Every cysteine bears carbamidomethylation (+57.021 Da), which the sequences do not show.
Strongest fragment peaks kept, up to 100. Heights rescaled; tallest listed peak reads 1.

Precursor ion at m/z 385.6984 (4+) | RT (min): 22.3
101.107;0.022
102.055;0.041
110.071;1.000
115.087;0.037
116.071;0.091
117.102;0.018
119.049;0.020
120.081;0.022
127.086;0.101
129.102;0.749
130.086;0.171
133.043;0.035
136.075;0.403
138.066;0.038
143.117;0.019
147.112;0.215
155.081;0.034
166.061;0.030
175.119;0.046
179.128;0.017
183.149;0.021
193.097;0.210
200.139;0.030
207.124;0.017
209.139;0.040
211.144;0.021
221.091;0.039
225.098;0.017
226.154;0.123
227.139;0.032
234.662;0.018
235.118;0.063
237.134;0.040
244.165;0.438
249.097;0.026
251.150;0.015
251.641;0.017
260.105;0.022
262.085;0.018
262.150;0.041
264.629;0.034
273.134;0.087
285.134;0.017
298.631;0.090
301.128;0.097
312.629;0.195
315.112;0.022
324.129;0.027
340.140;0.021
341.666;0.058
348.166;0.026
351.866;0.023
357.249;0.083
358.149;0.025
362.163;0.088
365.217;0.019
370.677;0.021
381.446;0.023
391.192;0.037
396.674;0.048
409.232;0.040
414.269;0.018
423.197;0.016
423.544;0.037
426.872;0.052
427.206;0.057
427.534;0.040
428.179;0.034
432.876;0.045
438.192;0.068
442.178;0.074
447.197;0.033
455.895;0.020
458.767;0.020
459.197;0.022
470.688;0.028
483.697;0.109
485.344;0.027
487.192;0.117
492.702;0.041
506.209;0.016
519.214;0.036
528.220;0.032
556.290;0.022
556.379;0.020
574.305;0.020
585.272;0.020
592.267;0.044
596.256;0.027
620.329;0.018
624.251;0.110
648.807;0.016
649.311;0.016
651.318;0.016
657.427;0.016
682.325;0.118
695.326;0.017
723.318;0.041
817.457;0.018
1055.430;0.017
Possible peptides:
#1 HYGEHVCTAKLPK | 99%
Formula: C68H106N20O19S | Theoretical neutral mass: 1538.7664 Da | Precursor mass error: -1.2 ppm | Explained intensity: 77% | Bond coverage: 11 of 12 | Protein match: Myb-binding protein 1A (MYBBP1A, Q9BQG0) | Residues: 332-344 | Protein's organism: Homo sapiens | Residues the ladder does not order: H1-Y2
Fragment ions:
ion	m/z
imm K	101.11
imm E	102.06
imm H	110.07
y1-H2O	129.10
y1-NH3	130.09
imm C(cam)	133.04
imm Y	136.08
y1	147.11
y3++	179.13
int LP-CO	183.15
int YG-CO	193.10
int AK	200.14
int HV-CO	209.14
int LP	211.14
int YG	221.09
y2-H2O	226.15
y2-NH3	227.14
y4-NH3++	234.66
int HV	237.13
y2	244.17
int VC	260.11
int CT	262.09
a2	273.13
b2	301.13
b5++	312.63
int GEH	324.13
b3-H2O	340.14
y9+++	351.87
y3	357.25
b3	358.15
b6++	362.16
y7++	409.23
int TAKL	414.27
int GEHV	423.20
b11+++	432.88
b7++	442.18
y8++	458.77
a4	459.20
b8-H2O++	483.70
y4	485.34
b4	487.19
b8++	492.70
b9-H2O++	519.21
b9++	528.22
y5	556.38
b10++	592.27
a5	596.26
y11++	620.33
b5	624.25
b11++	648.81
b11++ iso1	649.31
y6	657.43
a6	695.33
b6	723.32
y7	817.46
b9	1055.43

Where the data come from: The sample was sourced from Homo sapiens. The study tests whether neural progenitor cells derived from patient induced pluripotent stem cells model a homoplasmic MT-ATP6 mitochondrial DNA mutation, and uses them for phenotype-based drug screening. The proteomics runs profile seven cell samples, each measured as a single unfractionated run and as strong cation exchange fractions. Conditions of this sample: method: strong cation exchange fractionation; extract: strong cation exchange peptide fraction; fraction: SCX fraction X. Protein cleavage by trypsin. Ion dissociation was performed by HCD.